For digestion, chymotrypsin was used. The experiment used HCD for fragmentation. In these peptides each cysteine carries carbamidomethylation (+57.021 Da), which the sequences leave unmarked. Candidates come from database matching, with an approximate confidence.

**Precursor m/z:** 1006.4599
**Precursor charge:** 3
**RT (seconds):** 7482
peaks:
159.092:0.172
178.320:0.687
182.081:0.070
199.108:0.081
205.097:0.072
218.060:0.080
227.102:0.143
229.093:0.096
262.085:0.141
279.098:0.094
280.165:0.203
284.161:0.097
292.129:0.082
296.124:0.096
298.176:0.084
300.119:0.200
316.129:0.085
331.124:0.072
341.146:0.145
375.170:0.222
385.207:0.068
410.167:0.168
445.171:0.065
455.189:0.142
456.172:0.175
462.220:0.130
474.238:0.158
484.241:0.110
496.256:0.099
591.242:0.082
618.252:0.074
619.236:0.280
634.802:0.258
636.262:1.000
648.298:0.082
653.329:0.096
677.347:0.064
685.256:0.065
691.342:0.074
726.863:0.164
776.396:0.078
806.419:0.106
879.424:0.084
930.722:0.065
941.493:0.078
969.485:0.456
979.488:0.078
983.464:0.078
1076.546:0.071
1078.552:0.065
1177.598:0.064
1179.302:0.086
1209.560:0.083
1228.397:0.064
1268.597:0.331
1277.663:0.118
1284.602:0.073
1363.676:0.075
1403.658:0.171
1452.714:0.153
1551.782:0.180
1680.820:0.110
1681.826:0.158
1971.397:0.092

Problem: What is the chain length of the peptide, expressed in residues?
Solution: The peptide is 26 residues long.

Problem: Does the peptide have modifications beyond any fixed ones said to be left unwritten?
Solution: Negative.

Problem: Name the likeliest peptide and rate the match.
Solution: TCLVKGFYPSDIAVEWESNGQPENNY
Confidence in the match: 99%
Alternative assignments: n/a

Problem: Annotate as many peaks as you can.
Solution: {"W immonium": 159.092, "y1": 182.081, "internal PE-CO": 199.108, "internal GF": 205.097, "internal PE": 227.102, "internal NN": 229.093, "b2": 262.085, "y2-NH3": 279.098, "y2": 296.124, "internal PSD": 300.119, "internal EW": 316.129, "internal ESN": 331.124, "internal PEN": 341.146, "b3": 375.170, "y3": 410.167, "internal EWE": 445.171, "internal PENN": 455.189, "b4": 474.238, "internal PSDIA": 484.241, "internal KGFY": 496.256, "y5-H2O": 618.252, "y5-NH3": 619.236, "b11^2+": 634.802, "y5": 636.262, "b12^2+": 691.342, "b13^2+": 726.863, "b14^2+": 776.396, "b7": 806.419, "a8": 941.493, "b8": 969.485, "b11": 1268.597, "b12-H2O": 1363.676, "b13": 1452.714, "b14": 1551.782, "b15": 1680.820, "b15 isotope": 1681.826}

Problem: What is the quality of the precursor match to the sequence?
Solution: Referenced to the computed m/z of 1006.4589, the error is +1.0 ppm.